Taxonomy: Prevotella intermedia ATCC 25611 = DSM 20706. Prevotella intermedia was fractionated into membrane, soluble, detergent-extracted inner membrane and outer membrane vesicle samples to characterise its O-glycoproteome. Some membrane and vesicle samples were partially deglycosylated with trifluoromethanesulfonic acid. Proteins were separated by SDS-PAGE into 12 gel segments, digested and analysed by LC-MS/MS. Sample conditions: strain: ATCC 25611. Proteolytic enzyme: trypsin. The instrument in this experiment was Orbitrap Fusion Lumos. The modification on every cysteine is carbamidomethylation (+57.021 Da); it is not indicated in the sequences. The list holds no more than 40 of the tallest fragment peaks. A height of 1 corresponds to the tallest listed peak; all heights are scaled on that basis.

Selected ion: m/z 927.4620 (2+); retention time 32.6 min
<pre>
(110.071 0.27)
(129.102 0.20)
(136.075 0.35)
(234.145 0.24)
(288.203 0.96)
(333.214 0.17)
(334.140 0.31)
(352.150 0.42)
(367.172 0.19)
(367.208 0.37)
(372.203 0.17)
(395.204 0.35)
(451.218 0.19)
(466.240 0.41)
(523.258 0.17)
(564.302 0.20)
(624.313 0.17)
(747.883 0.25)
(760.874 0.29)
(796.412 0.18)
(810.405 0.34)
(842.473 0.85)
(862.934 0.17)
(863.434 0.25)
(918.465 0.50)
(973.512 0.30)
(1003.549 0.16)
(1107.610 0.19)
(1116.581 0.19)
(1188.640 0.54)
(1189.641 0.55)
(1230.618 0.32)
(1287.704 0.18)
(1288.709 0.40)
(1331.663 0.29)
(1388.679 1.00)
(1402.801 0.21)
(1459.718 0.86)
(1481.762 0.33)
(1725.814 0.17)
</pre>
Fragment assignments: 288.203 = y2 +LR, 842.473 = y7, 973.512 = y8 +M, 1116.581 = y9 +E(+14.02), 1230.618 = y10 +N, 1331.663 = y11 +T, 1388.679 = y12 +G, 1459.718 = y13 +A, 395.204 = b4, 466.240 = b5 +A, 523.258 = b6 +G, 624.313 = b7 +T, 367.208 = a4, 918.465 = parent-H2O^2, 367.172 = int(TGHA), 110.071 = immonium H
Peptide: VTGHAGTNE(+14.02)MPLQTDLR
Probability: 0.90
Modified residues: methylation on E9
Molecular formula: C77H128N24O27S
Monoisotopic mass: 1852.9101 Da
Backbone bonds with an ion: 8 of 16
Precursor neutral mass: 1852.909 Da
Residues the ladder does not order: V1-H4, P11-D15, L16-R17